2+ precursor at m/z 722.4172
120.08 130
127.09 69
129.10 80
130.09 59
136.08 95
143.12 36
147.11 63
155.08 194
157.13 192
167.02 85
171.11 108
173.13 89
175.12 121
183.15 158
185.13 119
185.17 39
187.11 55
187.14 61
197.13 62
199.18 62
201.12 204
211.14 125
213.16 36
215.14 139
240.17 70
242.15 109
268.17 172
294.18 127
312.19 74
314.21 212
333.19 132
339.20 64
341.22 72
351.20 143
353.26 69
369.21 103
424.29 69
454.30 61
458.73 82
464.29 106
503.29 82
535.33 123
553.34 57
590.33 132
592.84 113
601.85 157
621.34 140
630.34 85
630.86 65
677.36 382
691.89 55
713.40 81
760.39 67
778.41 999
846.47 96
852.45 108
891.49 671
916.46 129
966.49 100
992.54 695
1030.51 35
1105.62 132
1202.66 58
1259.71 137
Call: ALGPLTITSSAVTGR [very high]
Mods: none | Mass error: +7.3 ppm | Explained intensity: 75% | Bond coverage: 11 of 14 | Order taken from the database: A1-L2, A11-V12, T13-G14
Peak identities:
120.08 130 unassigned
127.09 69 int GP-28
129.10 80 unassigned
130.09 59 unassigned
136.08 95 unassigned
143.12 36 int LG-28
147.11 63 unassigned
155.08 194 int GP
157.13 192 a2
167.02 85 unassigned
171.11 108 int LG
173.13 89 int VT-28
175.12 121 y1
183.15 158 int PL-28
185.13 119 b2
185.17 39 unassigned
187.11 55 unassigned
187.14 61 int LT-28
197.13 62 int LT-18
199.18 62 unassigned
201.12 204 int VT
211.14 125 int PL
213.16 36 unassigned
215.14 139 int LT
240.17 70 unassigned
242.15 109 b3
268.17 172 int LGP
294.18 127 int PLT-18
312.19 74 int PLT
314.21 212 unassigned
333.19 132 y3
339.20 64 b4
341.22 72 unassigned
351.20 143 unassigned
353.26 69 unassigned
369.21 103 int GPLT
424.29 69 unassigned
454.30 61 unassigned
458.73 82 unassigned
464.29 106 unassigned
503.29 82 y5
535.33 123 b6-18
553.34 57 b6
590.33 132 y6
592.84 113 y12-18^2+
601.85 157 y12^2+
621.34 140 y13-18^2+
630.34 85 y13^2+
630.86 65 unassigned
677.36 382 y7
691.89 55 unassigned
713.40 81 precursor-18^2+
760.39 67 y8-18
778.41 999 y8
846.47 96 unassigned
852.45 108 unassigned
891.49 671 y9
916.46 129 unassigned
966.49 100 unassigned
992.54 695 y10
1030.51 35 unassigned
1105.62 132 y11
1202.66 58 y12
1259.71 137 y13

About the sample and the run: Organism of origin: Homo sapiens. Experimental condition: material: colorectal tissue, microdissected cells (FFPE); clinical group: cancer. Method used for fragmentation: HCD.